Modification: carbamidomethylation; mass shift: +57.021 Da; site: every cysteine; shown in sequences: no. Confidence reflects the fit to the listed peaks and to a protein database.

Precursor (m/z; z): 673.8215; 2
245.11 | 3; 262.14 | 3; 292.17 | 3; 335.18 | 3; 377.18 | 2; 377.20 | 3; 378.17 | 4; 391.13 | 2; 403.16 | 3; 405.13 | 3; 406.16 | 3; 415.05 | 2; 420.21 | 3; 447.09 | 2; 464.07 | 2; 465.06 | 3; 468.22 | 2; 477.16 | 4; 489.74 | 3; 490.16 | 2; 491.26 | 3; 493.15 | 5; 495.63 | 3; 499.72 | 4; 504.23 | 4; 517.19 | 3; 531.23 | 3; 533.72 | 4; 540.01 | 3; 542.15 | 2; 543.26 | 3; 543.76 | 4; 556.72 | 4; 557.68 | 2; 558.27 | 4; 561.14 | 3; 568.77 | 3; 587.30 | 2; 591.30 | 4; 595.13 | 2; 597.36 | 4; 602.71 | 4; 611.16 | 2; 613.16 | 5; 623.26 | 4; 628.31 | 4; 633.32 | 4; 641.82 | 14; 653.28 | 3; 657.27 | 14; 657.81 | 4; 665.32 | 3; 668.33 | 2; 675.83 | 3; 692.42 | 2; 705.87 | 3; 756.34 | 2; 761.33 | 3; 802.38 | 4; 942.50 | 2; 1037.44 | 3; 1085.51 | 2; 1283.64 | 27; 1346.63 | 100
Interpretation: M(ox)RHSEVTLDDK (prob. 90%)
Modified residues: oxidation on M1
Formula: C54H91N17O21S
Error: -0.9 ppm
What each peak is:
  262.14 y2
  591.30 y5
  657.27 b5
  756.34 b6
  1085.51 b9
  543.26 b9++
  245.11 y2-NH3
  802.38 y7-NH3
  377.20 b3-CH4SO
  641.82 prec-CH4SO++
  1346.63 prec

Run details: Material from Caulobacter vibrioides NA1000 was analysed. Recorded for this sample: strain: NA1000; material: whole cells. For digestion, trypsin was used. Spectra were acquired on timsTOF Pro.